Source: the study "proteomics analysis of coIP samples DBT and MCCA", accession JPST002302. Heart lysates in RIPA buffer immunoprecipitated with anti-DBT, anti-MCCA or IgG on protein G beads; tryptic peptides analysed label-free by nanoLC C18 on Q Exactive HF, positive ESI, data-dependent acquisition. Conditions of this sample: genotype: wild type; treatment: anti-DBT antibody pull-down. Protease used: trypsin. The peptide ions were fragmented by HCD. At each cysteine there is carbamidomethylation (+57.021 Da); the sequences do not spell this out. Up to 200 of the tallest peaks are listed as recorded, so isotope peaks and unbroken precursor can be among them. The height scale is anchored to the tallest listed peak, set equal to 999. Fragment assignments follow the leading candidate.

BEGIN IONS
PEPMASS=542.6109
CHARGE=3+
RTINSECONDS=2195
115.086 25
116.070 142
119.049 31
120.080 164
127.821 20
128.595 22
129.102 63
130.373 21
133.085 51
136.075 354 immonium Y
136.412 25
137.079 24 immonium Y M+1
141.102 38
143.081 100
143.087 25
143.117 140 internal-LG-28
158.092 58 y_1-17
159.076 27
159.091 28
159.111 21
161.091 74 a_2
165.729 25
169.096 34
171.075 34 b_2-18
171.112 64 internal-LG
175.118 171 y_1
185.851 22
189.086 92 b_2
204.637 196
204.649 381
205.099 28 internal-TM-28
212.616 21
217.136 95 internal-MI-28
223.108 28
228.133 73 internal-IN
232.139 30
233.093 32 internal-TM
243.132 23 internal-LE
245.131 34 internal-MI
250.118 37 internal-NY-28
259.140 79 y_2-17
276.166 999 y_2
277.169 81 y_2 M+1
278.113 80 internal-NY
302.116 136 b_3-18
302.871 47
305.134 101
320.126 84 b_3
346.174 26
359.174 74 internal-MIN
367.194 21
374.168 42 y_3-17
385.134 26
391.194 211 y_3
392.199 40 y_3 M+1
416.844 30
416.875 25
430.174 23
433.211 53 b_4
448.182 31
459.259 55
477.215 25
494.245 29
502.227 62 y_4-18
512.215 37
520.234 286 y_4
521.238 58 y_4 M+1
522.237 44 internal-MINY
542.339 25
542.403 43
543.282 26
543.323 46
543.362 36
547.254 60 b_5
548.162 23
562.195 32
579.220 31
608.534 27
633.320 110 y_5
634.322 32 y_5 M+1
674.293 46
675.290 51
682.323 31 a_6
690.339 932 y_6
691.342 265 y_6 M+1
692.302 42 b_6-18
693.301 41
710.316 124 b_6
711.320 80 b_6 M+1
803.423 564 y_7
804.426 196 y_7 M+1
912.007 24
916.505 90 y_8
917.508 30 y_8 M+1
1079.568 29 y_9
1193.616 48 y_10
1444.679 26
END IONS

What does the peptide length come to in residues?
Peptide length = 14 residues.

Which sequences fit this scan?
* STMINYLLGLEDTR, 99%

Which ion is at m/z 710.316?
That peak, m/z 710.316, is b_6: the first 6 residues (STMINY), charge 1+.

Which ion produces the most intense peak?
Ion y_2 is the peak at m/z 276.166: the last 2 residues (TR), charge 1+.

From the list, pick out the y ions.
y1, y2, y3, y4, y5, y6, y7, y8, y9 and y10.